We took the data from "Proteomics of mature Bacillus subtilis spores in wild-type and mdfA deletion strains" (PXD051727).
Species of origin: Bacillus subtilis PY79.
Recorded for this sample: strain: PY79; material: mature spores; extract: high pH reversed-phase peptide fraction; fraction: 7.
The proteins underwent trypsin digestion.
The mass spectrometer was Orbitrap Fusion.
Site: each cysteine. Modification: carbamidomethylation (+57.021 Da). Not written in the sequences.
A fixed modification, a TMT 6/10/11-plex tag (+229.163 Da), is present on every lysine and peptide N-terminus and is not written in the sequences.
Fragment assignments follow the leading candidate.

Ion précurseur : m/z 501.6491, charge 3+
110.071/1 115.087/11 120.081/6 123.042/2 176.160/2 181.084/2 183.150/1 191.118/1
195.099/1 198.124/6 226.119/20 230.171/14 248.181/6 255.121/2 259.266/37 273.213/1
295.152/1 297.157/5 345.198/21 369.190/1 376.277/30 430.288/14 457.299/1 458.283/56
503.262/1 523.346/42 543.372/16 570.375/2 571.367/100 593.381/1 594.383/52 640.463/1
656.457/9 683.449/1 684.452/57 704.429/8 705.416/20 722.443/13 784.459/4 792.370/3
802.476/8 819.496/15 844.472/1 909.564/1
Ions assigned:
376.277 → y1 +K
523.346 → y2 +F
594.383 → y3 +A
722.443 → y4 +Q
819.496 → y5 +P
345.198 → b1 +D
458.283 → b2 +L
571.367 → b3 +L
684.452 → b4 +L
909.564 → b6 +PQ
704.429 → y4-H2O
705.416 → y4-NH3
802.476 → y5-NH3
430.288 → a2
543.372 → a3
656.457 → a4
198.124 → internal PQ-CO
226.119 → internal PQ
297.157 → internal PQA
120.081 → imm F
230.171 → tag ion
Likeliest peptide: DLLLPQAFK 99%
Formula: C66[13C]8H121N13[15N]2O17
Precursor error: -1.3 ppm
Matched intensity: 86%
Taxon: Bacillus subtilis
Residues the ladder does not order: none